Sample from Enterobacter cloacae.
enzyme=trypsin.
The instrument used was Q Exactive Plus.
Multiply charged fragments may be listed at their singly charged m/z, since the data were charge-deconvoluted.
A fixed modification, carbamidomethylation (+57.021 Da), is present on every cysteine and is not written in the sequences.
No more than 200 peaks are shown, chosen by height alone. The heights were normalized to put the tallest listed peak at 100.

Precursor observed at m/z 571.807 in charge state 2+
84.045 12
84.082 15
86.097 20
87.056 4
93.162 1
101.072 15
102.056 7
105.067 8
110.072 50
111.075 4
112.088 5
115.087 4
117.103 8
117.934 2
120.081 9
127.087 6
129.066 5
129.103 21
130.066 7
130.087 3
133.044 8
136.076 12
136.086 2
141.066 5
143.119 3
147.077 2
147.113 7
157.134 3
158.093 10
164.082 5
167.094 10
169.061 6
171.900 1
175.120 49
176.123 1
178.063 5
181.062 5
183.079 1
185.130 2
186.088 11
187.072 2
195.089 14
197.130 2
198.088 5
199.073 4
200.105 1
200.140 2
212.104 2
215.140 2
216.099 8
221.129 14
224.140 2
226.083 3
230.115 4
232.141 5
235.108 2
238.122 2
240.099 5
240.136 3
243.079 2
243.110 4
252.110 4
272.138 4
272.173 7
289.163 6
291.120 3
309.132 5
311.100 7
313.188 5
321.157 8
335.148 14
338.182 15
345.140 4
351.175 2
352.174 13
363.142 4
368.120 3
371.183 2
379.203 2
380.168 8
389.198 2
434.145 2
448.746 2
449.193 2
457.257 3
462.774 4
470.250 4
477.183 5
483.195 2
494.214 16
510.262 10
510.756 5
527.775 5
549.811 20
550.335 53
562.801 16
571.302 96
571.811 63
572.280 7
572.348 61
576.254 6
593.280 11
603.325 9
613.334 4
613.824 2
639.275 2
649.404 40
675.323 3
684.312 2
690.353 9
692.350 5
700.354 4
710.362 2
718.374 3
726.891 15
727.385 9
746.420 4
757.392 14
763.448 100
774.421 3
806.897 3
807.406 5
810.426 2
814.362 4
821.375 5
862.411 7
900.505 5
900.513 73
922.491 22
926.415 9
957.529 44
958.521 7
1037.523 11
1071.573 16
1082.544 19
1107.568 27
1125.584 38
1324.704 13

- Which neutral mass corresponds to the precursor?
  1141.599 Da, calculated as (m/z − 1.00728) × 2.

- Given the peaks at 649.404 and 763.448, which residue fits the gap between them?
  Gap: 114.044 | Match: asparagine (N) | Residue mass: 114.043

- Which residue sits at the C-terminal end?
  R = arginine.

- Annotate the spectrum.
  86.097 → L/I immonium
87.056 → N immonium
110.072 → H immonium
111.075 → H immonium iso1
112.088 → R-NH3 immonium
136.076 → Y immonium
158.093 → a2
167.094 → int. GH-CO
169.061 → b2-NH3
175.120 → y1
176.123 → y1 iso1
186.088 → b2
195.089 → int. GH
226.083 → b3-NH3
243.110 → b3
252.110 → int. HN
309.132 → int. NGH
313.188 → int. NVV
321.157 → y2-NH3
338.182 → y2
352.174 → a4
363.142 → b4-NH3
380.168 → b4
477.183 → b5-NH3
494.214 → b5
527.775 → y9-NH3(2+)
550.335 → y4
562.801 → prec-H2O(2+)
571.811 → prec(2+)
576.254 → b6-NH3
593.280 → b6
649.404 → y5
675.323 → b7-NH3
692.350 → b7
746.420 → y6-NH3
763.448 → y6
900.505 → y7
957.529 → y8
1071.573 → y9

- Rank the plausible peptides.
  1. ANGHNVVIYR, 0.99

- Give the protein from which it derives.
  Anthranilate phosphoribosyltransferase (trpD, A0A3R8Z0A7), residues 23 to 32.

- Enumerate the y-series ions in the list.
  y1, y2, y4, y5, y6, y7, y8 and y9.

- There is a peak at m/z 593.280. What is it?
  For m/z 593.280, the assignment is b6: the first 6 residues (ANGHNV), charge 1+.